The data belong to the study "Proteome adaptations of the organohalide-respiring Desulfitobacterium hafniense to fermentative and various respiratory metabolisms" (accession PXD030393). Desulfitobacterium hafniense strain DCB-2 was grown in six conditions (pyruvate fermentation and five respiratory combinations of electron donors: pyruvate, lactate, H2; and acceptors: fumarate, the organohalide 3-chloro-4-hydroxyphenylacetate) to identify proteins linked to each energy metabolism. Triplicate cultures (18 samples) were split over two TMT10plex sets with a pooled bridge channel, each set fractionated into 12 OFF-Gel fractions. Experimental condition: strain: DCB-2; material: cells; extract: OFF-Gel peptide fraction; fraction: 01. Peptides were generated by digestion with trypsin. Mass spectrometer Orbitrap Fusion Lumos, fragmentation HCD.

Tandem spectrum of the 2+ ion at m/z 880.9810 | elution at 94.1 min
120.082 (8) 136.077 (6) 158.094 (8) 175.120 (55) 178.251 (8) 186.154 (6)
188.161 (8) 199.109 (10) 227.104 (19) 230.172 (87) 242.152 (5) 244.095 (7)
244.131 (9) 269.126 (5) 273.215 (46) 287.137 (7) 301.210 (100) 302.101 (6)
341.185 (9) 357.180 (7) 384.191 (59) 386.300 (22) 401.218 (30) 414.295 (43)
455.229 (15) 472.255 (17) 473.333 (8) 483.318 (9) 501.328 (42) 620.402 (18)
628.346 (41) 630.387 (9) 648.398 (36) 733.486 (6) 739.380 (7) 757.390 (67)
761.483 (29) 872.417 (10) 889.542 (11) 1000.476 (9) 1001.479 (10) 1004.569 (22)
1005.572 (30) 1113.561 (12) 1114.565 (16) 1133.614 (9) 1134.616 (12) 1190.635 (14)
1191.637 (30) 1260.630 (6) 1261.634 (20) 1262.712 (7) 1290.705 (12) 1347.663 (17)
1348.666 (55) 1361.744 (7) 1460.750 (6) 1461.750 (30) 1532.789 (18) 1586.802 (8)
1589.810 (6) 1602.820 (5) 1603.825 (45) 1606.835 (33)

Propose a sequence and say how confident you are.
1. (tmt)-AISFLQDQ(deam)GVAPER [0.99]

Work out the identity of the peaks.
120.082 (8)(imm(F)) 136.077 (6)(n/a) 158.094 (8)(y1-NH3) 175.120 (55)(y1) 178.251 (8)(n/a) 186.154 (6)(n/a)
188.161 (8)(n/a) 199.109 (10)(int. PE-CO) 227.104 (19)(int. PE) 230.172 (87)(cleaved tag) 242.152 (5)(int. LQ) 244.095 (7)(int. QD)
244.131 (9)(n/a) 269.126 (5)(n/a) 273.215 (46)(a1) 287.137 (7)(y2-NH3) 301.210 (100)(b1) 302.101 (6)(int. DQ(deam)G)
341.185 (9)(n/a) 357.180 (7)(int. LQD) 384.191 (59)(y3-NH3) 386.300 (22)(a2) 401.218 (30)(y3) 414.295 (43)(b2)
455.229 (15)(y4-NH3) 472.255 (17)(y4) 473.333 (8)(a3) 483.318 (9)(b3-H2O) 501.328 (42)(b3) 620.402 (18)(a4)
628.346 (41)(y6) 630.387 (9)(b4-H2O) 648.398 (36)(b4) 733.486 (6)(a5) 739.380 (7)(y7-H2O) 757.390 (67)(y7)
761.483 (29)(b5) 872.417 (10)(y8) 889.542 (11)(b6) 1000.476 (9)(y9) 1001.479 (10)(y9+i) 1004.569 (22)(b7)
1005.572 (30)(n/a) 1113.561 (12)(y10) 1114.565 (16)(y10+i) 1133.614 (9)(b8) 1134.616 (12)(b8+i) 1190.635 (14)(b9)
1191.637 (30)(n/a) 1260.630 (6)(y11) 1261.634 (20)(n/a) 1262.712 (7)(n/a) 1290.705 (12)(n/a) 1347.663 (17)(y12)
1348.666 (55)(n/a) 1361.744 (7)(n/a) 1460.750 (6)(y13) 1461.750 (30)(n/a) 1532.789 (18)(n/a) 1586.802 (8)(n/a)
1589.810 (6)(n/a) 1602.820 (5)(n/a) 1603.825 (45)(n/a) 1606.835 (33)(n/a)